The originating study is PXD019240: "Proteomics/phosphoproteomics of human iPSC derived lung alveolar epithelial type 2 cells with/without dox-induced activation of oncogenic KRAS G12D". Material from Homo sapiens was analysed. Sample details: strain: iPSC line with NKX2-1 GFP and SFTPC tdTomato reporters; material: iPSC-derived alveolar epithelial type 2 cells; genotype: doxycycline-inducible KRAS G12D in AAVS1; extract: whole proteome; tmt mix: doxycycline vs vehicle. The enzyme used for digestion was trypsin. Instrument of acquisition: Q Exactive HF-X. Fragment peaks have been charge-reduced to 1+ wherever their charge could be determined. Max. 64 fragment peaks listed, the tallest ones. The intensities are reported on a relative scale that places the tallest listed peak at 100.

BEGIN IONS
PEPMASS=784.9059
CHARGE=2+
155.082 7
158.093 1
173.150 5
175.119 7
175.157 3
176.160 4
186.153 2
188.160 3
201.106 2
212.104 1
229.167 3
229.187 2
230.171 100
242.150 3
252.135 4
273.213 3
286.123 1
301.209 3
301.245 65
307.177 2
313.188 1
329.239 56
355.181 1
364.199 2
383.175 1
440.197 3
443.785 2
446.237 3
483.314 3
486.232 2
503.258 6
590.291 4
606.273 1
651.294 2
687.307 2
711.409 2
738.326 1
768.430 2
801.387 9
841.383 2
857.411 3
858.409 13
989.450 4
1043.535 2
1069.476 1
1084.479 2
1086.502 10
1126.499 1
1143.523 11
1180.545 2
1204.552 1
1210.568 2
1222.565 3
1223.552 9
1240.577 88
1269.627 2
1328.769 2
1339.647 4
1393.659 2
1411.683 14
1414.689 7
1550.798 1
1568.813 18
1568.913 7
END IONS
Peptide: (tmt)-VPGPMGPNSGPSSR
Confidence: confident, 99%
Molecular formula: C63[13C]4H110N19[15N]O21S
Theoretical neutral mass: 1567.7980 Da
Bonds covered: 10 of 13
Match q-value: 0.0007
Protein: Decreased expression in renal and prostate cancer protein (DERPC, P0CG12)
Species: Homo sapiens
Measured neutral mass: 1567.797 Da
Order not fixed by the main ion series: P7-N8, P11-S13
Ion assignments:
175.119: y1 +R
446.237: y4 +PSS
503.258: y5 +G
590.291: y6 +S
801.387: y8 +PN
858.409: y9 +G
989.450: y10 +M
1086.502: y11 +P
1143.523: y12 +G
1240.577: y13 +P
329.239: b1 +(tmt)-V
483.314: b3 +PG
711.409: b5 +PM
768.430: b6 +G
158.093: y1-NH3
486.232: y5-NH3
687.307: y7-NH3
841.383: y9-NH3
1069.476: y11-NH3
1126.499: y12-NH3
1222.565: y13-H2O
1223.552: y13-NH3
301.245: a1
1568.813: precursor
155.082: int(PG)
212.104: int(PN)
252.135: int(PGP)
286.123: int(GPM)
383.175: int(PGPM)
440.197: int(PGPMG)
230.171: whole tag